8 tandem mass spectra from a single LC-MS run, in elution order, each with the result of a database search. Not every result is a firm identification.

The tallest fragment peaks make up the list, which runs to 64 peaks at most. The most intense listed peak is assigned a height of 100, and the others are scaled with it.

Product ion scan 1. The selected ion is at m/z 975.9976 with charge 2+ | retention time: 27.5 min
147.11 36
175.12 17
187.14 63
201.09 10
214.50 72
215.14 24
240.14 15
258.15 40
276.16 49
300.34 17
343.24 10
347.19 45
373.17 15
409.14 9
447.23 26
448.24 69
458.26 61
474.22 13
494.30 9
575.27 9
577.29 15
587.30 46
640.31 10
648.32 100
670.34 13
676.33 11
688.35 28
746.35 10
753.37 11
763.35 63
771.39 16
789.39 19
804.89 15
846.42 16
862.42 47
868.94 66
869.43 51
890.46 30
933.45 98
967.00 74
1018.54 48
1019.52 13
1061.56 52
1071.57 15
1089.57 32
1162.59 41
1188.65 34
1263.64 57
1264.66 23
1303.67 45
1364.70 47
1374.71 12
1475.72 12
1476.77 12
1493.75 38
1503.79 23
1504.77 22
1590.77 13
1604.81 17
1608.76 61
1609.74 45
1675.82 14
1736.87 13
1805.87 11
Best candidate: no peptide assigned

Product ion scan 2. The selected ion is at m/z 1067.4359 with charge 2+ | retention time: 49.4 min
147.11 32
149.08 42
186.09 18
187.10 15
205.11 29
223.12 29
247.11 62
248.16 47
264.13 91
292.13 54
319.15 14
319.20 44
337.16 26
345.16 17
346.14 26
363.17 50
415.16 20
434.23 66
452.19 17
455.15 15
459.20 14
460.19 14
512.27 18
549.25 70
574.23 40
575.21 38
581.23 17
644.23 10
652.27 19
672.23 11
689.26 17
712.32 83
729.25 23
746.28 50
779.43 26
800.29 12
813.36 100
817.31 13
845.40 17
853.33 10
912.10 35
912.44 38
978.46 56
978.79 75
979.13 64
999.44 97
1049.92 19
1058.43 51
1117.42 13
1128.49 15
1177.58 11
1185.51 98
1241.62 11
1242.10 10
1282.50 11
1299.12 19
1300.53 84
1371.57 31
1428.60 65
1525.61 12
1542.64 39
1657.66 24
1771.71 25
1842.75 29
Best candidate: QYANDNGADGEWTYDDATK
Posterior probability: 0.75
Ion assignments: 147.11 = y1 | 248.16 = y2 | 319.20 = y3 | 434.23 = y4 | 549.25 = y5 | 712.32 = y6 | 813.36 = y7 | 999.44 = y8 | 1128.49 = y9 | 1185.51 = y10 | 1300.53 = y11 | 1371.57 = y12 | 1428.60 = y13 | 1542.64 = y14 | 1657.66 = y15 | 1771.71 = y16 | 1842.75 = y17 | 292.13 = b2 | 363.17 = b3 | 1525.61 = y14-NH3 | 345.16 = b3-H2O | 346.14 = b3-NH3 | 459.20 = b4-H2O | 460.19 = b4-NH3 | 574.23 = b5-H2O | 575.21 = b5-NH3 | 689.26 = b6-NH3 | 746.28 = b7-NH3 | 817.31 = b8-NH3 | 1117.42 = b11-H2O | 264.13 = a2 | 1058.43 = p-H2O 2+ | 186.09 = int. AN | 415.16 = int. ANDN

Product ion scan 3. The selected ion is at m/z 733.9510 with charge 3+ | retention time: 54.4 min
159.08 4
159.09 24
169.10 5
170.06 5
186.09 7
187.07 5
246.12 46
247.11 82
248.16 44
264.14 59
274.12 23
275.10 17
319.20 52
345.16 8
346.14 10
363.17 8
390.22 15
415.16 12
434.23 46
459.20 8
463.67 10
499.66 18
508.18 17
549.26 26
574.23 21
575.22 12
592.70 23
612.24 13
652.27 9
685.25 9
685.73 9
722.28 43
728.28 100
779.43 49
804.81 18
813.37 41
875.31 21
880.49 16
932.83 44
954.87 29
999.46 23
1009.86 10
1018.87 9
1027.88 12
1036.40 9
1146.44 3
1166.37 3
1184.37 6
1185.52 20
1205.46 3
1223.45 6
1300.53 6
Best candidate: QYANDNGVDGEWTYDDATK and a calcium ion in place of two protons (+37.947 Da), position not fixed by the fragments
Posterior probability: 0.90
From protein: Immunoglobulin G-binding protein G (spg, P06654)
Position in protein: 258-276
Ion assignments: 248.16 = y2 | 319.20 = y3 | 434.23 = y4 | 549.26 = y5 | 813.37 = y7 | 999.46 = y8 | 1223.45 = y10 | 612.24 = y10 2+ | 804.81 = y14 2+ | 954.87 = y17 2+ | 1036.40 = y18 2+ | 363.17 = b3 | 1205.46 = y10-H2O | 1027.88 = y18-NH3 2+ | 274.12 = b2-H2O | 275.10 = b2-NH3 | 345.16 = b3-H2O | 346.14 = b3-NH3 | 459.20 = b4-H2O | 574.23 = b5-H2O | 1184.37 = b11-NH3 | 264.14 = a2 | 728.28 = p-NH3 3+ | 159.08 = int. DA-CO | 186.09 = int. AN | 187.07 = int. DA | 415.16 = int. ANDN | 159.09 = imm. W

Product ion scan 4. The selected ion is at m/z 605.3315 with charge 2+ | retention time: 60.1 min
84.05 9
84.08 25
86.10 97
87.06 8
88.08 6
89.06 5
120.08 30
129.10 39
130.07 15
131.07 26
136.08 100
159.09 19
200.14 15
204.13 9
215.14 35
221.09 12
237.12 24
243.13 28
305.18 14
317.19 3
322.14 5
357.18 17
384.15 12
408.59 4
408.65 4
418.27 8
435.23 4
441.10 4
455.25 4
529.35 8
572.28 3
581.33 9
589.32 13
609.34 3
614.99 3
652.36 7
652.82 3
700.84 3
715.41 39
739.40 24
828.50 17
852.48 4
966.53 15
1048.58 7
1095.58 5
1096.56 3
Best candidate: IENISAYLTGK isolated at M+1
Posterior probability: 0.99
Modified residues: none
Calculated monoisotopic mass: 1207.6449 Da
From protein: SF-assemblin, putative (PF3D7_1432900, Q8ILD3)
Position in protein: 174-184
Ion assignments: 204.13 = y2 | 305.18 = y3 | 418.27 = y4 | 581.33 = y5 | 652.36 = y6 | 739.40 = y7 | 852.48 = y8 | 966.53 = y9 | 1095.58 = y10 | 243.13 = b2 | 357.18 = b3 | 129.10 = y1-H2O | 215.14 = a2 | 322.14 = int. SAY | 435.23 = int. ISAY | 84.05 = imm. E-H2O | 84.08 = imm. K-NH3 | 86.10 = imm. L/I | 87.06 = imm. N | 136.08 = imm. Y

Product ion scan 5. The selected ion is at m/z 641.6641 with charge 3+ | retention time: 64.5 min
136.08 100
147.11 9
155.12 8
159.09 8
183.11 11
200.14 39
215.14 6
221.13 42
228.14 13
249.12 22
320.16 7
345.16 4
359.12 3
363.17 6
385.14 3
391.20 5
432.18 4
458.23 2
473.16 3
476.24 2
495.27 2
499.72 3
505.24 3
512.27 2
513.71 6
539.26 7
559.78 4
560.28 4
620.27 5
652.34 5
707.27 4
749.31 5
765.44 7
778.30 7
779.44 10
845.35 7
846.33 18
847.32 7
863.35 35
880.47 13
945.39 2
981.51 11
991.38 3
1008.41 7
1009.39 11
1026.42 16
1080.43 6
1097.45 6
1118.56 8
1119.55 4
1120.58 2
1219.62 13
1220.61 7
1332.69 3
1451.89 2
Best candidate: NLNTFITHTDILYNSR isolated at M+1
Posterior probability: 0.99
Modified residues: none
Calculated monoisotopic mass: 1920.9694 Da
From protein: ER membrane protein complex subunit 1 (PF3D7_0811200, Q8IAU7)
Position in protein: 1046-1061
Ion assignments: 539.26 = y4 | 652.34 = y5 | 765.44 = y6 | 880.47 = y7 | 981.51 = y8 | 1118.56 = y9 | 559.78 = y9 2+ | 1219.62 = y10 | 1332.69 = y11 | 228.14 = b2 | 200.14 = a2 | 345.16 = int. NTF-H2O | 363.17 = int. NTF | 391.20 = int. LYN | 136.08 = imm. Y | 560.28 = y9 2+ M+1

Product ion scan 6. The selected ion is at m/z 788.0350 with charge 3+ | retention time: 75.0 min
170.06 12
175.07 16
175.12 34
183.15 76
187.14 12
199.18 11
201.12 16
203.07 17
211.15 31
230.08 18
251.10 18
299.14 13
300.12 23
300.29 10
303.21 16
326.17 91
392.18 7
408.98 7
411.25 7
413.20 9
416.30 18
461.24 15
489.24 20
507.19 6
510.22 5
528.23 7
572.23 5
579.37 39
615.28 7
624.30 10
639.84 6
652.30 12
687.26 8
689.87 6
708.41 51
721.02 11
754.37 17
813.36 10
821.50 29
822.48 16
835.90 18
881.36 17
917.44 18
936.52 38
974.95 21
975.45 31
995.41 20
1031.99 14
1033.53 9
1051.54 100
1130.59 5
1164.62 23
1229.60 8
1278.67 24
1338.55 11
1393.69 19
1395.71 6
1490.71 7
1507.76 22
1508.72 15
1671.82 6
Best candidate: SDPLDYYNDNIDDIEYLKR isolated at M+1
Posterior probability: 0.99
Modified residues: none
Calculated monoisotopic mass: 2360.0808 Da
From protein: Phospholipid-transporting ATPase, putative (PF3D7_1223400, Q8I5I3)
Position in protein: 948-966
Ion assignments: 175.12 = y1 | 303.21 = y2 | 416.30 = y3 | 579.37 = y4 | 708.41 = y5 | 821.50 = y6 | 411.25 = y6 2+ | 936.52 = y7 | 1051.54 = y8 | 1164.62 = y9 | 1278.67 = y10 | 639.84 = y10 2+ | 1393.69 = y11 | 1507.76 = y12 | 754.37 = y12 2+ | 835.90 = y13 2+ | 917.44 = y14 2+ | 974.95 = y15 2+ | 203.07 = b2 | 300.12 = b3 | 413.20 = b4 | 528.23 = b5 | 1033.53 = y8-H2O | 1490.71 = y12-NH3 | 510.22 = b5-H2O | 175.07 = a2 | 183.15 = int. PL-CO | 211.15 = int. PL | 230.08 = int. ND | 326.17 = int. DPL | 392.18 = int. LDY | 489.24 = int. PLDY | 652.30 = int. PLDYY | 975.45 = y15 2+ M+1

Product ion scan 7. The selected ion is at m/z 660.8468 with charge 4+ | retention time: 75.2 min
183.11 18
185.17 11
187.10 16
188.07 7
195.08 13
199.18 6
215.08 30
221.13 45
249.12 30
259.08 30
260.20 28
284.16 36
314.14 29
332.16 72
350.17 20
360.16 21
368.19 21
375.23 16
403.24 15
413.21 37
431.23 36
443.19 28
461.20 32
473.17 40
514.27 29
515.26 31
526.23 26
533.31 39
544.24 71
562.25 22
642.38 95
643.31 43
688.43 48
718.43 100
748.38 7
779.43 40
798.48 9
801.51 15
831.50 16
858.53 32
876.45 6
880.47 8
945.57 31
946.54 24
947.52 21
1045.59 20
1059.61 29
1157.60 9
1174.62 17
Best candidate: NNIYNSKNEIKFDNSGISLLDIK isolated at M+1
Posterior probability: 0.75
Runners-up: NN(deam)IYNSKNEIKFDNSGISLLDIK, probability 0.05
Ion assignments for the leading candidate: 260.20 = y2 | 375.23 = y3 | 688.43 = y6 | 801.51 = y7 | 858.53 = y8 | 945.57 = y9 | 1059.61 = y10 | 1157.60 = y11-NH3

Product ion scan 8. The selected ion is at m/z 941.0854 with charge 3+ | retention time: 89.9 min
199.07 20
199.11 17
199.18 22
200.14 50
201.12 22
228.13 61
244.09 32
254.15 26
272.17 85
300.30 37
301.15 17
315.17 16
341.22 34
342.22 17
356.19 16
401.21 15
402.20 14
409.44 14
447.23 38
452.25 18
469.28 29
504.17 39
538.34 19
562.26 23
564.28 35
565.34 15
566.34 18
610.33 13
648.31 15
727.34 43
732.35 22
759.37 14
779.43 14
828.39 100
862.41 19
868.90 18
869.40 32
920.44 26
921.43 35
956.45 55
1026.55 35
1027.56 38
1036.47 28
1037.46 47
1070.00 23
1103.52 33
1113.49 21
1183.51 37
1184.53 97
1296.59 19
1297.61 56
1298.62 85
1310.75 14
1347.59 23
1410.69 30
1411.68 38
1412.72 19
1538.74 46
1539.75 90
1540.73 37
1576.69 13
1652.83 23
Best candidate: ENYDFYGLDKDLDEFQTYYEPR isolated at M+1
Posterior probability: 0.90
Modified residues: none
Calculated monoisotopic mass: 2819.2239 Da
From protein: DnaJ protein, putative (PF3D7_1473200, Q8IKA6)
Position in protein: 248-269
Ion assignments: 272.17 = y2 | 401.21 = y3 | 564.28 = y4 | 727.34 = y5 | 828.39 = y6 | 956.45 = y7 | 1103.52 = y8 | 1347.59 = y10 | 244.09 = b2 | 504.17 = b4-H2O

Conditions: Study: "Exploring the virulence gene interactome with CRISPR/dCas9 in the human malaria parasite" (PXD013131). Origin (species): Plasmodium falciparum 3D7. The sample: strain: 3D7. Digestion enzyme: trypsin. Fragment spectra were generated by HCD and measured on Q Exactive HF-X.